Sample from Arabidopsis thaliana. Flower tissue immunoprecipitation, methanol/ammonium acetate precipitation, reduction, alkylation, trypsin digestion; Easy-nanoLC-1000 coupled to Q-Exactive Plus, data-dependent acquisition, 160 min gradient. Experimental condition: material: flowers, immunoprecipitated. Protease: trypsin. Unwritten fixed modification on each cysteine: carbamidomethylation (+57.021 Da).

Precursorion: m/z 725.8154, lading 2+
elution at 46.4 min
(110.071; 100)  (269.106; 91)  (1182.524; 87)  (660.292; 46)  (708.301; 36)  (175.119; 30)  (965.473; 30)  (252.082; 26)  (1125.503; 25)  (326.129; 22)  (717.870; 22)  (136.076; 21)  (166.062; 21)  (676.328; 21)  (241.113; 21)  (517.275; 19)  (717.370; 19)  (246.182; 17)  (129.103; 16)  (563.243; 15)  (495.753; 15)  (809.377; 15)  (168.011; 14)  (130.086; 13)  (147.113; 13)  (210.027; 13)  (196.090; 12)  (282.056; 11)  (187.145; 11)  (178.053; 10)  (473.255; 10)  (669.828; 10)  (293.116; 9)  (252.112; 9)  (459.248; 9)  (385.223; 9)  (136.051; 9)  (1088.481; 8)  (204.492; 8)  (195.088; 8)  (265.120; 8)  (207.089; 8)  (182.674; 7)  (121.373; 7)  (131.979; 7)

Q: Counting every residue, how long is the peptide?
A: Length: 12 residues.

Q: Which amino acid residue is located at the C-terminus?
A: Arginine (R).

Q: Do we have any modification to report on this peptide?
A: Negative.

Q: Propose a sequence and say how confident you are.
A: MHGCGVYEVNER
Match confidence: 99%

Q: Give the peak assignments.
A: 175.119 (y1 +R), 517.275 (y4 +VNE), 809.377 (y6 +YE), 965.473 (y8 +GV), 1125.503 (y9 +C), 1182.524 (y10 +G), 660.292 (y11++ +H), 269.106 (b2 +MH), 326.129 (b3 +G), 241.113 (a2), 195.088 (int HG), 265.120 (int YE-CO), 293.116 (int YE), 110.071 (immonium H), 136.076 (immonium Y)

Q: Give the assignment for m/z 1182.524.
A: At m/z 1182.524 the ion is y10, which denotes the last 10 residues (GCGVYEVNER), charge 1+.

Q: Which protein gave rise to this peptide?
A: Protein TIC 100 (TIC100, Q8LPR8), residues 346 to 357 (not unique: other genes encoding it, 4).

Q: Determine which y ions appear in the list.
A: y1, y4, y6, y8, y9, y10 and y11.